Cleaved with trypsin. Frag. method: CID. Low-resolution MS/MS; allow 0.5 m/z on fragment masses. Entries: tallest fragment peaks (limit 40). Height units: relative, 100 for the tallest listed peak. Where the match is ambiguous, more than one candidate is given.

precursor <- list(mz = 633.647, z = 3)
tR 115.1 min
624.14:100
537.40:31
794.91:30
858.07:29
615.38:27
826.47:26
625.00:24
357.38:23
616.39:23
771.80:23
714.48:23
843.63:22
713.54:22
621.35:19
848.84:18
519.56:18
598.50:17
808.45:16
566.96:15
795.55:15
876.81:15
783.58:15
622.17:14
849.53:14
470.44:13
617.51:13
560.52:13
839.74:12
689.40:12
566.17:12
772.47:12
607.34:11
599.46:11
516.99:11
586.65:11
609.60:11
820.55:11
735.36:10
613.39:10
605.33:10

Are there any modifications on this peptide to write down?
None to report.

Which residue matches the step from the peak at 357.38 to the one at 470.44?
For a gap of 113.06, the match is leucine or isoleucine (L/I), with residue mass 113.08.

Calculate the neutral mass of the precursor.
With 1.00728 as the proton mass, (m/z − 1.00728) × 3 = 1897.919 Da.

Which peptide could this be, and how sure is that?
ALYDYTVTEEDELPLK (0.99)

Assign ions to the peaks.
  357.38 y3
  470.44 y4
  599.46 y5
  714.48 y6
  843.63 y7
  537.40 y9++
  858.07 y14++
  826.47 b7
  820.55 b14++
  808.45 b7-H2O

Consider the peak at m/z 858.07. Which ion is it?
The ion at m/z 858.07 is y14++, corresponding to the last 14 residues (YDYTVTEEDELPLK), charge 2+.

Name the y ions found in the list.
y3, y4, y5, y6, y7, y9 and y14.

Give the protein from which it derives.
Protein kinase C and casein kinase substrate in neurons protein 2 (A0A8W8NFN1), residues 572 to 587; it is shared, with other genes numbering 3.